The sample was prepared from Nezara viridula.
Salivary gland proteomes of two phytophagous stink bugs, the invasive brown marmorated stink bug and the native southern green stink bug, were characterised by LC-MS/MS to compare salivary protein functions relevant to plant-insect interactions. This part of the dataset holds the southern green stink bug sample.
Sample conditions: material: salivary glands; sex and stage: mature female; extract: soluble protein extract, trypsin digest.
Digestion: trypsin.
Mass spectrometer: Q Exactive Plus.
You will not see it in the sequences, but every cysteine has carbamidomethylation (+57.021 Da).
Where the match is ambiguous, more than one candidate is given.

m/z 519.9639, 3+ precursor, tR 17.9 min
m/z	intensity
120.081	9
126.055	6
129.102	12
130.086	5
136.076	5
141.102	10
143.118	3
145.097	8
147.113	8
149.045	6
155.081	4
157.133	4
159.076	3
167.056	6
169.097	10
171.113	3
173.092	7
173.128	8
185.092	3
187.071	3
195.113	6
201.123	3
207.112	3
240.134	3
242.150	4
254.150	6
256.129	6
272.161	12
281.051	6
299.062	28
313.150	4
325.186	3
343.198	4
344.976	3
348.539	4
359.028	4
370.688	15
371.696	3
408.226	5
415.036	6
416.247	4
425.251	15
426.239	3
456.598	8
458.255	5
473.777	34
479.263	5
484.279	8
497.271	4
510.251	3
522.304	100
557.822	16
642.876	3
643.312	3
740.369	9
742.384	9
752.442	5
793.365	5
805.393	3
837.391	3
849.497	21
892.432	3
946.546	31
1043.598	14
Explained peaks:
y(1)-18	129.102
y(1)-17	130.086
internal-AP-28	141.102
internal-GL-28	143.118
a(2)	145.097
y(1)	147.113
b(2)-18	155.081
internal-TG	159.076
internal-AP	169.097
internal-GL	171.113
b(2)	173.092
internal-PS	185.092
internal-PP	195.113
internal-GLA	242.150
internal-TGL-18	254.150
b(3)-18	256.129
internal-TGL	272.161
b(4)-18	313.150
internal-TGLA	343.198
y(8)-18^2	416.247
y(8)^2	425.251
b(5)-18	426.239
y(9)^2	473.777
b(6)-18	497.271
y(10)^2	522.304
y(11)^2	557.822
y(13)^2	642.876
y(7)	752.442
y(8)	849.497
y(9)	946.546
y(10)	1043.598
Top hit: ATTGLAPPPPRPAPSK
Confidence: 0.99
Also possible: none
Modifications: none; Calculated monoisotopic mass: 1556.8675 Da; Mass error: +1.5 ppm; Explained intensity: 65%; Bond coverage: 8 of 15; Protein match: K Homology domain-containing protein (NEZAVI_LOCUS3005, A0A9P0GZQ5); Location: 219-234; Species: Nezara viridula; Neutral mass: 1556.870 Da; Residues the ladder does not order: A1-T2, G4-L5, P10-S15